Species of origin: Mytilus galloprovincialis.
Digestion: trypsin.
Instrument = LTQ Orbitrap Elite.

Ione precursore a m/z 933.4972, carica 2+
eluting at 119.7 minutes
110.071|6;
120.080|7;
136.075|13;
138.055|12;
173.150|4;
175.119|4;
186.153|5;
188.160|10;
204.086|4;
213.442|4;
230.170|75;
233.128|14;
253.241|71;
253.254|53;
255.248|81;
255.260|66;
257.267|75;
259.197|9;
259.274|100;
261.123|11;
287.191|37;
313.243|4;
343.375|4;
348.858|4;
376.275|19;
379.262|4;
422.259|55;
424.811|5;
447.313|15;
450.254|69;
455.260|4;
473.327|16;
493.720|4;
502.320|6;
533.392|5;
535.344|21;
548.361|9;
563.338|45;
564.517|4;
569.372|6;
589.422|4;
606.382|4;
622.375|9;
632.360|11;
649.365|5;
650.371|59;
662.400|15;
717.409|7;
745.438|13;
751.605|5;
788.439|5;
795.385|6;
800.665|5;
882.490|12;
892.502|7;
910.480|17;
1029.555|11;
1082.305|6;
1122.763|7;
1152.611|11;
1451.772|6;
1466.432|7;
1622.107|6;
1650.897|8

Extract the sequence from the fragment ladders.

In neutral form, the 2+ precursor at m/z 933.4972 has a mass of 1864.980 Da.

Series: y; read from: C-terminus; start: water plus a proton (19.018):
y1 376.275: +357.257 = K(+229.16)
y2 447.313: +71.038 = A
y3 548.361: +101.048 = T
y4 662.400: +114.039 = N
Step from the last y ion to MH+: 1203.59 = a gap (residues unknown)

b ladder from the N-terminus, baseline proton = 1.007:
b1 287.191: +286.184 = G with the terminal +229.16
b2 450.254: +163.063 = Y
b3 563.338: +113.084 = L/I
b4 650.371: +87.033 = S
b6 910.480: +260.109 = a gap (could be L/I + M(+15.99), or P + Y, in either order)

From b 910.480, y 662.400 and the neutral mass: 294.11 = a gap (could be F + M(+15.99), or M + Y, in either order)

From these steps alone: [TMT6plex]-GYLS[gap 260.109][gap 294.11]NTAK[TMT6plex]. I and L are not distinguished.

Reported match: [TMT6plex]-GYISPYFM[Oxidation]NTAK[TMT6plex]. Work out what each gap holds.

PY accounts for the 260.109 gap (calc. 260.116).
FM[Oxidation] accounts for the 294.11 gap (calc. 294.104).
The whole peptide comes to 1864.980 Da, against 1864.980 measured.

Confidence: very high
Interpreted peaks: imm(F) (120.080), imm(Y) (136.075), whole tag (230.170), a1 (259.197), b1 (287.191), y1 (376.275), a2 (422.259), y2 (447.313), b2 (450.254), a3 (535.344), y3 (548.361), b3 (563.338), a4 (622.375), b4-H2O (632.360), b4 (650.371), y4 (662.400), y5-CH4SO (745.438), a6 (882.490), y6-CH4SO (892.502), b6 (910.480)